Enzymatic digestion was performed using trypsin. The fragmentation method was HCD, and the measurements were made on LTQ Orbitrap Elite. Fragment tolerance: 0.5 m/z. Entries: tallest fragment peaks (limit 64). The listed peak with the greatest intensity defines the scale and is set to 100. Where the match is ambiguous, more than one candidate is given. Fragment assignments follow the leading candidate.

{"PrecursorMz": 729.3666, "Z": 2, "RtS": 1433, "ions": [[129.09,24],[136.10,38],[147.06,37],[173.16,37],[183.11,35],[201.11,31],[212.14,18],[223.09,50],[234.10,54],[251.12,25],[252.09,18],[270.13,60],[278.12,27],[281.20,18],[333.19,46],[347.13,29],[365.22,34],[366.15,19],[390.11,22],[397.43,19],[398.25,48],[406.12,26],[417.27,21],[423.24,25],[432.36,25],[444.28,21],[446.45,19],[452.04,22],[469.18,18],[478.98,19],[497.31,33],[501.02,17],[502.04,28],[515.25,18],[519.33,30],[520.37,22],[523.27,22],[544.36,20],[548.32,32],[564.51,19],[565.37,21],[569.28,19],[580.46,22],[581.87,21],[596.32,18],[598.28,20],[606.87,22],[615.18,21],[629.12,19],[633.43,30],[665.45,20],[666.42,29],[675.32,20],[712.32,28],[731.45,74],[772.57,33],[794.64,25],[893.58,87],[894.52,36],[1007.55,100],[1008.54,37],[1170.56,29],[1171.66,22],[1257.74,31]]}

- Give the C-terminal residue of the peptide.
  Lysine, K.

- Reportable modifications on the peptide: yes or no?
  None.

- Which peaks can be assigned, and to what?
  147.06 -> y1, 234.10 -> y2, 333.19 -> y3, 432.36 -> y4, 519.33 -> y5, 633.43 -> y6, 893.58 -> y8, 1007.55 -> y9, 1170.56 -> y10, 1257.74 -> y11, 201.11 -> b2, 565.37 -> b5, 129.09 -> y1-H2O, 183.11 -> b2-H2O, 270.13 -> b3-H2O, 548.32 -> b5-NH3, 173.16 -> a2, 423.24 -> a4, 136.10 -> Imm-Y, 894.52 -> y8 M+1, 1008.54 -> y9 M+1, 1171.66 -> y10 M+1

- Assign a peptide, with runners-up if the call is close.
  1. LSSYNYPNSVVSK: 0.99